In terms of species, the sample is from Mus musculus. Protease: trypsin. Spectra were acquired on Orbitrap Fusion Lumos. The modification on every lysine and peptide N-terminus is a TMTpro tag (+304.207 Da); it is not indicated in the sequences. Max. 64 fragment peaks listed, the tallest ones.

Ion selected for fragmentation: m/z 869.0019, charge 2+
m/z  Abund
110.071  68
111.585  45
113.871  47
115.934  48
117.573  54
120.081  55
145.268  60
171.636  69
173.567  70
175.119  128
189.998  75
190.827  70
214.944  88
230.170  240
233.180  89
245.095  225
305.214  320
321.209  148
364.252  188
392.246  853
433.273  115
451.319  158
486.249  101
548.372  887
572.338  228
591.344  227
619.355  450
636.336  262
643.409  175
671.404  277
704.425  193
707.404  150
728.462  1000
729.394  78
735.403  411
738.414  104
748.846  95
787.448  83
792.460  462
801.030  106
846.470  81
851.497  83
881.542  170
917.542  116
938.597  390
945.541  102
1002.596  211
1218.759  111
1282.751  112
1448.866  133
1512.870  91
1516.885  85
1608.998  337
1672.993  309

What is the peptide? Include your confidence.
SPM[Oxidation]VPLPM[Oxidation]PK
Assignment confidence: very high, 99%

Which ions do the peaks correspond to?
| m/z | ion |
|---|---|
| 728.462 | y4-CH4SO |
| 548.372 | y2 |
| 392.246 | b1 |
| 792.460 | y4 |
| 735.403 | b4 |
| 938.597 | y6-CH4SO |
| 305.214 | tag ion |
| 671.404 | b4-CH4SO |
| 636.336 | b3 |
| 572.338 | b3-CH4SO |
| 1002.596 | y6 |
| 364.252 | a1 |
| 881.542 | b6-CH4SO |
| 451.319 | y1 |
| 707.404 | a4 |
| 917.542 | a6 |
| 945.541 | b6 |